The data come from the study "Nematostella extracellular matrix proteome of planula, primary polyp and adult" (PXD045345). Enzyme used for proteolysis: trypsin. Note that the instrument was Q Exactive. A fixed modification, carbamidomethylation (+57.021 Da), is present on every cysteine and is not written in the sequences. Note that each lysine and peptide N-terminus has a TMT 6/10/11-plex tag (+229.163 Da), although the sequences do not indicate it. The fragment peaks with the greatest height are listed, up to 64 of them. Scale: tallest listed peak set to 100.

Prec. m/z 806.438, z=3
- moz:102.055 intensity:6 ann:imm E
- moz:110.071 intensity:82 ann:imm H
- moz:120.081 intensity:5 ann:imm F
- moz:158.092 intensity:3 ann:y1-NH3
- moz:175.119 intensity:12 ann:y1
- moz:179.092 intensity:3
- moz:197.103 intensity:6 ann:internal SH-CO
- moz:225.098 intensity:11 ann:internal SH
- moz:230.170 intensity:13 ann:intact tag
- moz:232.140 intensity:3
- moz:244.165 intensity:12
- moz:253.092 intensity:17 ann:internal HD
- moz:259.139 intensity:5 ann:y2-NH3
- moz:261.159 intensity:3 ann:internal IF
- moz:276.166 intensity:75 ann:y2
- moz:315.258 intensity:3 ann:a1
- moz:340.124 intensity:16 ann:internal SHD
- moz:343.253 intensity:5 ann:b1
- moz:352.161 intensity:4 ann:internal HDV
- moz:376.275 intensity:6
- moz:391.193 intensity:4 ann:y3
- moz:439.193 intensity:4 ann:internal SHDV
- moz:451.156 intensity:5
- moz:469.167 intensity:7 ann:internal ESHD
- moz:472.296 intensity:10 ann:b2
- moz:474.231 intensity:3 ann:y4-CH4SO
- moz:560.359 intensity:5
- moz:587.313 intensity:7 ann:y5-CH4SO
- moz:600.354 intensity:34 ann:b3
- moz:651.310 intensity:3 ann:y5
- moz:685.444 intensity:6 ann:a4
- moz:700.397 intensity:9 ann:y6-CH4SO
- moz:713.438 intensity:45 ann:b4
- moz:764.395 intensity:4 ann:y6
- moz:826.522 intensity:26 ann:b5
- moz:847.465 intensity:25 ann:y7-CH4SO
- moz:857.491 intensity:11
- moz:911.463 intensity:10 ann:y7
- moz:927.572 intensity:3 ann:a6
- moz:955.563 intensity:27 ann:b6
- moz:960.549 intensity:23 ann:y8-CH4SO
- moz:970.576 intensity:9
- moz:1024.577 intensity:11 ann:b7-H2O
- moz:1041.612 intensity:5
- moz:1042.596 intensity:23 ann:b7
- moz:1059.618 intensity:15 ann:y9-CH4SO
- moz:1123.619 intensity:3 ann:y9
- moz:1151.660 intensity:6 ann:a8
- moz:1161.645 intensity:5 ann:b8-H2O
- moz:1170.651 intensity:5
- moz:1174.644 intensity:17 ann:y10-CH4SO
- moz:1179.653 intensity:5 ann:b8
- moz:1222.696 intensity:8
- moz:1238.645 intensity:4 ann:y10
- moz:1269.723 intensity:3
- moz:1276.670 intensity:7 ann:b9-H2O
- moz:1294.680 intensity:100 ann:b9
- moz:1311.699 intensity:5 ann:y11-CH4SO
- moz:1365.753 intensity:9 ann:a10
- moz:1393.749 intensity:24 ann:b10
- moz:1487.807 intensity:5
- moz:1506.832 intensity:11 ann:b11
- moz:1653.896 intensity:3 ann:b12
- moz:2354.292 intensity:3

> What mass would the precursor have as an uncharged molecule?
(m/z − 1.00728) × 3 = 2416.292 Da.

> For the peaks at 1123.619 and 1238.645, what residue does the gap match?
Delta = 115.026; match: aspartate (D) (residue mass 115.027).

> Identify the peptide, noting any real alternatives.
LEQLIESHDVIFLLM(+15.99)DTR
Certainty: 99%

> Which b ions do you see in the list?
b1, b2, b3, b4, b5, b6, b7, b8, b9, b10, b11 and b12.